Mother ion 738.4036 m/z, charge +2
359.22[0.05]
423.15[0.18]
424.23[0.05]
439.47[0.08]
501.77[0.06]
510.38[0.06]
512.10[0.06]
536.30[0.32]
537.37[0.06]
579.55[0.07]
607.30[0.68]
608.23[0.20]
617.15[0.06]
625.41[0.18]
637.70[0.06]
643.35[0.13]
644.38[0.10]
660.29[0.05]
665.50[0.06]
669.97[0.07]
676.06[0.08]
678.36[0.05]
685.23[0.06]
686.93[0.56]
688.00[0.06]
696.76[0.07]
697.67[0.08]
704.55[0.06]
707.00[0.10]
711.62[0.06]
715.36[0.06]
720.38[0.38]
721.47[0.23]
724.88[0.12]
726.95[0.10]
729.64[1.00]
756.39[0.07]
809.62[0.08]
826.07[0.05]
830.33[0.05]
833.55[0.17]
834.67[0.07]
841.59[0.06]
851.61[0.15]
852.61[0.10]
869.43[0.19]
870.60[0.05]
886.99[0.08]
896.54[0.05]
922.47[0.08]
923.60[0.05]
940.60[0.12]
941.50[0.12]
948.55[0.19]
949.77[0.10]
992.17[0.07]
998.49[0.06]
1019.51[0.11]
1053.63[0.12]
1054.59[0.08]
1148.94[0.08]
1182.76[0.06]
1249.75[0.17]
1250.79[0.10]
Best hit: LLTEADLIALM(ox)EK
P(correct): 99%
Competing matches: none close
Elemental formula: C65H114N14O22S
Calculated mass: 1474.7953 Da
Error: -1.8 ppm
Share of listed intensity explained: 61%
Backbone bonds with an ion: 8 of 12
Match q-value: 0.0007
Source protein: DNA topoisomerase 3-alpha (TOP3A, Q13472)
Peak assignments:
mz,ion
423.15,y3 +M(ox)EK
536.30,y4 +L
607.30,y5 +A
720.38,y6 +I
833.55,y7 +L
948.55,y8 +D
1019.51,y9 +A
1249.75,y11 +TE
643.35,b6
756.39,b7 +L
869.43,b8 +I
940.60,b9 +A
1053.63,b10 +L
922.47,b9-18
1182.76,b11-18
841.59,a8
625.41,y11(2+) or b6-18
729.64,prec-18(2+)
424.23,y3 iso1
537.37,y4 iso1
608.23,y5 iso1
721.47,y6 iso1
834.67,y7 iso1
870.60,b8 iso1
923.60,b9-18 iso1
1054.59,b10 iso1
1250.79,y11 iso1

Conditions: Origin (species): Homo sapiens. The proteins underwent trypsin digestion. These are CID spectra acquired on LTQ Orbitrap Velos. Fragment tolerance: 0.5 m/z.